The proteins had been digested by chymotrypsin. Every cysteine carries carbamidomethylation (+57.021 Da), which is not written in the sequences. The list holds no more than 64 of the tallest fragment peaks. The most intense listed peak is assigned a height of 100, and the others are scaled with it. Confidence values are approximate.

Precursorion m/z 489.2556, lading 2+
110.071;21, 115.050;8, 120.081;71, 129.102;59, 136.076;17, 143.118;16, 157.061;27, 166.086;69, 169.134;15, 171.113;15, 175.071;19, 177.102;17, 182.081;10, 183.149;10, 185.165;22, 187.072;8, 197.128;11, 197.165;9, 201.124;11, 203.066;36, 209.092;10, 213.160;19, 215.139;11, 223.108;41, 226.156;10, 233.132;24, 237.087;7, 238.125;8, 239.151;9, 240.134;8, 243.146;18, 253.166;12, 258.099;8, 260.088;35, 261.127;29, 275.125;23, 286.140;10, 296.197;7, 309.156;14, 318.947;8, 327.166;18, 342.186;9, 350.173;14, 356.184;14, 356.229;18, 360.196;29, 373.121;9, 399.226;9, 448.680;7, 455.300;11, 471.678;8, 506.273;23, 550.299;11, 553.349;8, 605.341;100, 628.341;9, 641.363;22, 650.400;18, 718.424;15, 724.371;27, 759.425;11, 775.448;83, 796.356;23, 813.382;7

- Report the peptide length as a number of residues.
  8 residues long.

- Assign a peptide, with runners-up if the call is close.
  SDGIVRLW(+31.99)
Conf.: 90%
Close rivals: none close

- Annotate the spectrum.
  [(605.341, "y_4"), (775.448, "y_6"), (203.066, "b_2"), (260.088, "b_3"), (506.273, "y_3"), (175.071, "a_2"), (718.424, "y_5"), (350.173, "y_2"), (286.140, "int DGI"), (628.341, "b_6"), (237.087, "y_1")]